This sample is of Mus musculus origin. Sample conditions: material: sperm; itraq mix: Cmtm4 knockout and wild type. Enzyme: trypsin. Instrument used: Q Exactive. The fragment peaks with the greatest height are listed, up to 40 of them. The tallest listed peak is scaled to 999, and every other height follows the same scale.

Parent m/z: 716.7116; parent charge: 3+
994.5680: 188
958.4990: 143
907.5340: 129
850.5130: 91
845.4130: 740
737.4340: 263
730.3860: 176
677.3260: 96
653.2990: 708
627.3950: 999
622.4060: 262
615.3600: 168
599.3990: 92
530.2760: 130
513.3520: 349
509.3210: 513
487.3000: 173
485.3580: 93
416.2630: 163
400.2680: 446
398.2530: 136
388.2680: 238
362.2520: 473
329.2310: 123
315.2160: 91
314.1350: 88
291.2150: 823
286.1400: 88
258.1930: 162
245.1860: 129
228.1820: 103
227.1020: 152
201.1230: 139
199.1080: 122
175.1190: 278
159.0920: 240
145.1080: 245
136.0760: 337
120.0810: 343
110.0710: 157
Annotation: 145.1080: whole tag, 245.1860: y2, 315.2160: b2, 388.2680: a3, 398.2530: b3-H2O, 416.2630: b3, 487.3000: b4, 615.3600: b5, 730.3860: b6, 845.4130: b7, 958.4990: b8
Ranking:
* [iTRAQ4plex]-VATAQDDITGDGTTSNVLII	0.90
Formula: C88[13C]3H154N23[15N]O35 | Calculated monoisotopic mass: 2147.1079 Da | Precursor error: +2.3 ppm | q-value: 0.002 | Protein match: T-complex protein 1 subunit zeta (Cct6a, P80317) | Protein positions: 80-99 | Observed mass: 2147.113 Da | Order not shown by the fragments: V1-A2, T9-L18